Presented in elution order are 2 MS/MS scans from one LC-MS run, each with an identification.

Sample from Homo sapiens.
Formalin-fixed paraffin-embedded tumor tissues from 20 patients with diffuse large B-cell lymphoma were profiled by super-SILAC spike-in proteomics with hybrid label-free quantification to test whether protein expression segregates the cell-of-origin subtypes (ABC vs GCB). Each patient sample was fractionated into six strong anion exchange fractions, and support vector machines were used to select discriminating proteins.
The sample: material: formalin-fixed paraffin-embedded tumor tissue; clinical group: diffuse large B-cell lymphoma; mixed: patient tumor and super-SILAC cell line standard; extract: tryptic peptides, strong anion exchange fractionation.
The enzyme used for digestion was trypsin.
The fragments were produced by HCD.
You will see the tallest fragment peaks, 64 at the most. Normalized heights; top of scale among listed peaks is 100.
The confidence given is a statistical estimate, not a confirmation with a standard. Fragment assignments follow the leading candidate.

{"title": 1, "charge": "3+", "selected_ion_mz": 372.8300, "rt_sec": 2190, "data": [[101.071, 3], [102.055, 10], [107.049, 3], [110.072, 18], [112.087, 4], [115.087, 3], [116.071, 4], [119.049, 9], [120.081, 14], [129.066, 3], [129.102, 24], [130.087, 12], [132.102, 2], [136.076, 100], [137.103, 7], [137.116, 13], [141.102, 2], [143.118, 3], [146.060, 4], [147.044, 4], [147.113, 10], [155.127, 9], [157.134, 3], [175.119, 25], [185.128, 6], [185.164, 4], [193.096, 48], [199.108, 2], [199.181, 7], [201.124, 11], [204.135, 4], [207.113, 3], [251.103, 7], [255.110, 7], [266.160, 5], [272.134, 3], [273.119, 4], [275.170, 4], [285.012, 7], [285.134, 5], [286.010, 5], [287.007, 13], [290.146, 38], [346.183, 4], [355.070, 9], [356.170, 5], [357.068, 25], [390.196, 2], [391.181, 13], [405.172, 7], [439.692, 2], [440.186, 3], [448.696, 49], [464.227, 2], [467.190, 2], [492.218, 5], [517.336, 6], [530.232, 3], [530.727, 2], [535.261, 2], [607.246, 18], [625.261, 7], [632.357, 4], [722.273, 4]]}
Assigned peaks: y(1) +R at 175.119, y(2) +D at 290.146, y(3) +D at 405.172, y(5) +GY at 625.261, y(6)++ +R at 391.181, y(7)++ +D at 448.696, y(8)++ +Y at 530.232, b(4) at 492.218, y(2)-H2O at 272.134, y(2)-NH3 at 273.119, y(5)-H2O at 607.246, y(7)-H2O++ at 439.692, y(7)-NH3++ at 440.186, a(2) at 193.096, a(4) at 464.227, immonium R-NH3 at 112.087, immonium Y at 136.076
Peptide call: GYDRGYDDR, high, 99%
Stretches of unproven order: G5-Y6

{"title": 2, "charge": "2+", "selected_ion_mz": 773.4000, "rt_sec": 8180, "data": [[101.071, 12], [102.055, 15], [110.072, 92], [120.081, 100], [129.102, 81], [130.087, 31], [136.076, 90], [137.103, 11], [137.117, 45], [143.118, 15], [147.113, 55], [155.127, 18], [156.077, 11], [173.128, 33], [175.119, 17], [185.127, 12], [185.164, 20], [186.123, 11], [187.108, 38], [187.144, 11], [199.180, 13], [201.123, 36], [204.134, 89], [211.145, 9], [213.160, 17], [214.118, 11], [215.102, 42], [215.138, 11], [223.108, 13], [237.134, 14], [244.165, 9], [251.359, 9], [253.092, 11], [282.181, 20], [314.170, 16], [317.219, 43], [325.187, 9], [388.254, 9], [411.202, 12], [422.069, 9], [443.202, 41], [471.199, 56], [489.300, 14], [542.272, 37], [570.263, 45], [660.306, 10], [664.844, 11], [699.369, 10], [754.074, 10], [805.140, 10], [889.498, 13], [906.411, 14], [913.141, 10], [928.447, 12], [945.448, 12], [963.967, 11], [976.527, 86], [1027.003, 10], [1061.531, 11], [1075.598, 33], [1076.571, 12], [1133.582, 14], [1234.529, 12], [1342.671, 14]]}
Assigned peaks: y(1) +K at 147.113, y(2) +G at 204.134, y(3) +L at 317.219, y(4) +A at 388.254, y(5) +T at 489.300, y(9) at 889.498, y(10) +S at 976.527, y(11) +V at 1075.598, b(4) at 471.199, b(5) +V at 570.263, b(9) at 928.447, b(13) at 1342.671, y(1)-H2O at 129.102, y(1)-NH3 at 130.087, y(2)-H2O at 186.123, y(2)-NH3 at 187.108, a(4) at 443.202, a(5) at 542.272, internal AL at 185.127, internal TL-CO at 187.144, internal TL at 215.138, internal HV at 237.134, internal N[+0.9840]H at 253.092, immonium E at 102.055, immonium H at 110.072, immonium F at 120.081
Peptide call: FAN[+0.9840]HVSGTLETALGK, high, 99%
Stretches of unproven order: F1-H4, G7-L9